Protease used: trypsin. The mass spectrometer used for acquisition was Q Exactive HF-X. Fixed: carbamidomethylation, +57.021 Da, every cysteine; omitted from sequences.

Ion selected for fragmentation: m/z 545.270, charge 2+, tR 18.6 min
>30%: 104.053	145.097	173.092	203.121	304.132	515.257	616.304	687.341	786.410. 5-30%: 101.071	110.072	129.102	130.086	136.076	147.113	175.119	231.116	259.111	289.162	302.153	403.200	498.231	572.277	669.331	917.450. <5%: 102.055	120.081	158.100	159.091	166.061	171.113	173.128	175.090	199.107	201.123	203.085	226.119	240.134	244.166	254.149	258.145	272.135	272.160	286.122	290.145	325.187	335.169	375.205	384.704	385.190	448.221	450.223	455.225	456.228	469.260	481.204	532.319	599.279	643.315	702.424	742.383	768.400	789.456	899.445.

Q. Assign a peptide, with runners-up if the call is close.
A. TAMVATPENR
Est. probability: 0.99

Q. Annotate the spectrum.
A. 175.119 (y1); 289.162 (y2); 515.257 (y4); 616.304 (y5); 687.341 (y6); 786.410 (y7); 917.450 (y8); 173.092 (b2); 304.132 (b3); 403.200 (b4); 272.135 (y2-NH3); 498.231 (y4-NH3); 599.279 (y5-NH3); 669.331 (y6-H2O); 335.169 (y6-H2O^2+); 768.400 (y7-H2O); 384.704 (y7-H2O^2+); 899.445 (y8-H2O); 450.223 (y8-H2O^2+); 286.122 (b3-H2O); 385.190 (b4-H2O); 456.228 (b5-H2O); 145.097 (a2); 375.205 (a4); 171.113 (int(VA)); 175.090 (int(AM-CO)); 199.107 (int(TP)); 203.085 (int(AM)); 203.121 (int(MV-CO)); 231.116 (int(MV)); 254.149 (int(VAT-H2O)); 272.160 (int(VAT)); 302.153 (int(AMV)); 102.055 (imm E); 104.053 (imm M)

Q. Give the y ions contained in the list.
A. y1, y2, y4, y5, y6, y7 and y8.

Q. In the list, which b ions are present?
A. b2, b3 and b4.

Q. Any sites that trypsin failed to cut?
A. Count: 0.